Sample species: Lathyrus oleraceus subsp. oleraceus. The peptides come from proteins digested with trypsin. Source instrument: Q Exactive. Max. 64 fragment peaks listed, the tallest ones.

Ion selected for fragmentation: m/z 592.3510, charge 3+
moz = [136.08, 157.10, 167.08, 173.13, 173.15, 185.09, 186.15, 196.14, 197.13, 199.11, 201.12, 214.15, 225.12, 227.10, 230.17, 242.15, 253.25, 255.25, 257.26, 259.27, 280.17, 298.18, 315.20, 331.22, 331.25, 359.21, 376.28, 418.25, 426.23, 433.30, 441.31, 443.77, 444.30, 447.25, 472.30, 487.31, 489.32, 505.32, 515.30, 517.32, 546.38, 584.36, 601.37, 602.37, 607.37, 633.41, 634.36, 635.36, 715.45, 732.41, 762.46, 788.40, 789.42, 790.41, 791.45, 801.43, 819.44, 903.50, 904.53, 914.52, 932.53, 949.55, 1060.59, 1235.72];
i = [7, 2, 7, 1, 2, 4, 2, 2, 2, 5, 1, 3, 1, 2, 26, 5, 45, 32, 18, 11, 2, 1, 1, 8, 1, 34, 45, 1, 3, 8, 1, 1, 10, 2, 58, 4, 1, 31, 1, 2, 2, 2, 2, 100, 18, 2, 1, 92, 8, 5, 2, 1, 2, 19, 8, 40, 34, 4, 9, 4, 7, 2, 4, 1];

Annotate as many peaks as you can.
376.28 = y1 +K[TMT6plex]; 505.32 = y2 +E; 602.37 = y3 +P; 715.45 = y4 +L; 359.21 = b1 +[TMT6plex]-E; 472.30 = b2 +L; 635.36 = b3 +Y; 732.41 = b4 +P; 819.44 = b5 +S; 932.53 = b6 +L; 1060.59 = b7 +Q; 487.31 = y2-H2O; 584.36 = y3-H2O; 801.43 = b5-H2O; 914.52 = b6-H2O; 331.22 = a1; 444.30 = a2; 607.37 = a3; 791.45 = a5; 904.53 = a6; 157.10 = int PS-CO; 167.08 = int PS-H2O; 173.13 = int SL-CO; 185.09 = int PS; 199.11 = int PE-CO; 201.12 = int SL; 214.15 = int LQ-CO; 227.10 = int PE; 242.15 = int LQ; 280.17 = int PSL-H2O; 298.18 = int PSL; 426.23 = int PSLQ; 136.08 = imm. Y; 230.17 = intact tag

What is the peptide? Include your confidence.
[TMT6plex]-ELYPSLQLPEK[TMT6plex]
Probability correct: 0.99

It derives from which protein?
NAD-dependent epimerase/dehydratase domain-containing protein (KIW84_010005, A0A9D5B967, Pisum sativum), residues 268 to 278.